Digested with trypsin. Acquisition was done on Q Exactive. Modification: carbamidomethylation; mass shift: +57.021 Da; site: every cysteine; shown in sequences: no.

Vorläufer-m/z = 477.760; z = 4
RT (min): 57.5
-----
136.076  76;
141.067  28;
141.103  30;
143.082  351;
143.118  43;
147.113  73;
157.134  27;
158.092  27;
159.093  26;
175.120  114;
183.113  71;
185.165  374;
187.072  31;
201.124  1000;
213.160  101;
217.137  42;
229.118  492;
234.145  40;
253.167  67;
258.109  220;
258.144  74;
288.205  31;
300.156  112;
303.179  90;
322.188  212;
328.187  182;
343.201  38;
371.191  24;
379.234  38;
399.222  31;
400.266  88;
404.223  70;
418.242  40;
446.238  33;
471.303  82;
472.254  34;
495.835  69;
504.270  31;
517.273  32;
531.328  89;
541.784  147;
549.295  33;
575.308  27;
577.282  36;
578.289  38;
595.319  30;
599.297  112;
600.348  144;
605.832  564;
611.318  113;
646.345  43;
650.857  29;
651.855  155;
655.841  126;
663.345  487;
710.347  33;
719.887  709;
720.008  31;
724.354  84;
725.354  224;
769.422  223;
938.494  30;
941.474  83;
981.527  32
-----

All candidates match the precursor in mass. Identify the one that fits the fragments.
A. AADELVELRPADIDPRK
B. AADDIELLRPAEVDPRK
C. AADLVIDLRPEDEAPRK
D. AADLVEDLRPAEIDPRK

Answer: C, AADLVIDLRPEDEAPRK. The counts of b and y ions that match are 5 for A, 4 for B, 14 for C and 8 for D.

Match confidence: 99%
Assigned peaks: 719.887 -> y12 2+ | 605.832 -> y10 2+ | 663.345 -> y11 2+ | 143.082 -> b2 | 769.422 -> y13 2+ | 258.109 -> b3 | 328.187 -> int(DLV) | 600.348 -> y5 | 300.156 -> int(ADL) | 400.266 -> y3 | 941.474 -> y8 | 471.303 -> y4 | 147.113 -> y1 | 404.223 -> y10 3+ | 343.201 -> a4 | 549.295 -> y9 2+ | 399.222 -> int(ADLV) | 371.191 -> b4